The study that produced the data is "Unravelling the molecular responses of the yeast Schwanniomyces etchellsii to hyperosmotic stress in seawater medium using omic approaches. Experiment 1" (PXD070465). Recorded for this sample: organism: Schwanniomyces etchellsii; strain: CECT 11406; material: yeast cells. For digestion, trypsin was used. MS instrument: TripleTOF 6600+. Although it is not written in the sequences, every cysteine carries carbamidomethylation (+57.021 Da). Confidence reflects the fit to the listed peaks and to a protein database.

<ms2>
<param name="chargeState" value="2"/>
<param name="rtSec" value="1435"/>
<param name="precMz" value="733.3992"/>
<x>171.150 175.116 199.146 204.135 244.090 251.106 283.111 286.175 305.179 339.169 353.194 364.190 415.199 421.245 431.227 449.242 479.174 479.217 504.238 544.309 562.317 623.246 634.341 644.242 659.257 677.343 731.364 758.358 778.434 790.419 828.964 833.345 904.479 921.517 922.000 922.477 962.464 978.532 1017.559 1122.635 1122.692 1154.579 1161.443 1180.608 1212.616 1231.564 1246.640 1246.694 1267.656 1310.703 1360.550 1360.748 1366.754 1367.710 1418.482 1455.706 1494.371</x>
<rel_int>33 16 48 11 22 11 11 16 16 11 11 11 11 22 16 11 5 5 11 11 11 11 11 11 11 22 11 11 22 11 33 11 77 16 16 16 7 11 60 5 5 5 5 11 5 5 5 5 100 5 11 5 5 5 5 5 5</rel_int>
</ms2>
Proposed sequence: VVSYINLDSAVTGK
Est. probability: 0.99
Other candidates: none
Modifications: none | Elemental formula: C65H108N16O22 | Calculated monoisotopic mass: 1464.7824 Da | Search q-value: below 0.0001 | Observed mass: 1464.784 Da
Identified fragments:
204.14: y2
305.18: y3
677.34: y7
790.42: y8
1017.56: y10
1180.61: y11
1267.66: y12
634.34: y12++
199.15: b2
286.18: b3
449.24: b4
562.32: b5
904.48: b8
431.23: b4-H2O
544.31: b5-H2O
171.15: a2
421.25: a4
364.19: int(SYI)